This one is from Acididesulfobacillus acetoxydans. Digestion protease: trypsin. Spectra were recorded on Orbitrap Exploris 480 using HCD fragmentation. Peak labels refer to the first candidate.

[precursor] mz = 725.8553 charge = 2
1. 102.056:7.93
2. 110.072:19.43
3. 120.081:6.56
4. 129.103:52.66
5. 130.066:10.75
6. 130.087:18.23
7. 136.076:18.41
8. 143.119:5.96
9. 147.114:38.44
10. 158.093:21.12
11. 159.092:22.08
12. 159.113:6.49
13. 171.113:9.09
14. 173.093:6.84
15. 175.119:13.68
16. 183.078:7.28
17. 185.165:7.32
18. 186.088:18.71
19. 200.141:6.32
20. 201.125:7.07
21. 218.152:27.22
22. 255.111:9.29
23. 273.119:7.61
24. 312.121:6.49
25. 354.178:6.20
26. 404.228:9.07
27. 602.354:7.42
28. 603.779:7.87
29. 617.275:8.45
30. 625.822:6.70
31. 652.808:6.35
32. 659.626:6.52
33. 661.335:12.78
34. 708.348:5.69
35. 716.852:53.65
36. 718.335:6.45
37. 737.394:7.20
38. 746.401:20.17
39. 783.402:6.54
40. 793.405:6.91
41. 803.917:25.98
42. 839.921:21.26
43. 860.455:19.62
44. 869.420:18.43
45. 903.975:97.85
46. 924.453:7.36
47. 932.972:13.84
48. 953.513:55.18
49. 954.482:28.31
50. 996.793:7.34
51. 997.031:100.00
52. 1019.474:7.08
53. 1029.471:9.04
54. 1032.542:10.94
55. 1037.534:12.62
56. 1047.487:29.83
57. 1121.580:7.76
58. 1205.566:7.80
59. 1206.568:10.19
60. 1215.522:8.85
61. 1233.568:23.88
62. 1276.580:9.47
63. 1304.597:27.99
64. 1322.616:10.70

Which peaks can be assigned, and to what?
147.114 y1, 218.152 y2, 404.228 y3, 1121.580 y9, 625.822 y10++, 661.335 y11++, 1047.487 b9, 1233.568 b10, 617.275 b10++, 1304.597 b11, 652.808 b11++, 129.103 y1-H2O, 130.087 y1-NH3, 200.141 y2-H2O, 201.125 y2-NH3, 183.078 b2-H2O, 312.121 b3-H2O, 1029.471 b9-H2O, 1215.522 b10-H2O, 102.056 a1, 173.093 a2, 1205.566 a10, 716.852 prec-H2O++, 120.081 imm(F), 159.092 imm(W), 1206.568 a10 isotope

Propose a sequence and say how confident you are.
EAEEDRLGFWAK
Reliability: 99%

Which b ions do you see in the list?
b9, b10 and b11.

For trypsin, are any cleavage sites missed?
Yes: after R6 (1 in all).

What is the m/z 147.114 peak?
At m/z 147.114 the ion is y1, which denotes the last residue (K), charge 1+.